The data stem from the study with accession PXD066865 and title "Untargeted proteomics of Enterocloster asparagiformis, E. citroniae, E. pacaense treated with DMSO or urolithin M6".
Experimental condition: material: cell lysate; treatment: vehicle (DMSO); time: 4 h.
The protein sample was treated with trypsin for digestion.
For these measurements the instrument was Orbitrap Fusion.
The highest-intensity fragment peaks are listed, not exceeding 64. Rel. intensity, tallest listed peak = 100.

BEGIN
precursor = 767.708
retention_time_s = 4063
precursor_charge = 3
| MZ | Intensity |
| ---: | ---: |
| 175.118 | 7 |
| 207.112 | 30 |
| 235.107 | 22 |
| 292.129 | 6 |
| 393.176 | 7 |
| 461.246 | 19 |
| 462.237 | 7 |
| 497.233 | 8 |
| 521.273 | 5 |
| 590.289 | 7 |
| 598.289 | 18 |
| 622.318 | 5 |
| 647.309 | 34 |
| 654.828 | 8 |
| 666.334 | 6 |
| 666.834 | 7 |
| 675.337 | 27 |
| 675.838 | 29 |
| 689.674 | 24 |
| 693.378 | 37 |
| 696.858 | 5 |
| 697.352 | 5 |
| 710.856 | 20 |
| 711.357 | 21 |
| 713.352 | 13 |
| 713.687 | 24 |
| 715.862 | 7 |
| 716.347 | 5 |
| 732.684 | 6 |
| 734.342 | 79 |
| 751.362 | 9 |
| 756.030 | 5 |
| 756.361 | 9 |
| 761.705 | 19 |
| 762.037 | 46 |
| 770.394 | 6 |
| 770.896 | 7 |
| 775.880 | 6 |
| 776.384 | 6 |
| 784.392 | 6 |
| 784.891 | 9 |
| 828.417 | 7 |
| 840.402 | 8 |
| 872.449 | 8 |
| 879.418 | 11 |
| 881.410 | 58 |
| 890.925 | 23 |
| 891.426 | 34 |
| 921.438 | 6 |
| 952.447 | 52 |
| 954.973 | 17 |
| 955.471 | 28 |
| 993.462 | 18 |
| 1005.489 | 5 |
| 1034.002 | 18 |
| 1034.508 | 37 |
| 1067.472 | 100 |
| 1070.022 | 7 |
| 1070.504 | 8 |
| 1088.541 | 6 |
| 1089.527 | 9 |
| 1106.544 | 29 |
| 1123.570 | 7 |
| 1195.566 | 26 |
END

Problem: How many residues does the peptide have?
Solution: The peptide is 21 residues long.

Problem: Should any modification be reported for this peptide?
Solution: No reportable modification.

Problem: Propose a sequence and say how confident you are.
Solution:
1) YAGTKTEQNLKDAFSGESQAR | 99%

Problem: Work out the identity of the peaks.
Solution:
- 1067.472: y10+
- 734.342: y7+
- 881.410: y8+
- 952.447: y9+
- 762.037: prec-NH3+++
- 1034.508: y19++ M+1
- 891.426: y16++ M+1
- 647.309: y6+
- 207.112: a2+
- 1106.544: b10+
- 675.838: b12++ M+1
- 955.471: y17++ M+1
- 675.337: b12++
- 1195.566: y11+
- 689.674: y19+++
- 713.687: y20+++ M+1
- 890.925: y16++
- 235.107: b2+
- 711.357: b13++ M+1
- 710.856: b13++
- 761.705: prec-H2O+++
- 461.246: y4+
- 993.462: b9+
- 598.289: y11++
- 1034.002: y19++
- 954.973: y17++
- 713.352: y20+++
- 879.418: b8+
- 784.891: b14++ M+1
- 751.362: b7+
- 1089.527: b10-NH3+
- 654.828: y12++
- 840.402: y15++
- 497.233: b9++
- 590.289: y5+
- 462.237: internal-KDAF
- 666.834: b12-H2O++ M+1
- 393.176: b4+
- 175.118: y1+
- 784.392: b14++
- 776.384: y14++ M+1
- 666.334: b12-H2O++
- 775.880: y14++
- 1088.541: b10-H2O+
- 292.129: b3+
- 1005.489: y18++
- 622.318: b6+
- 521.273: b5+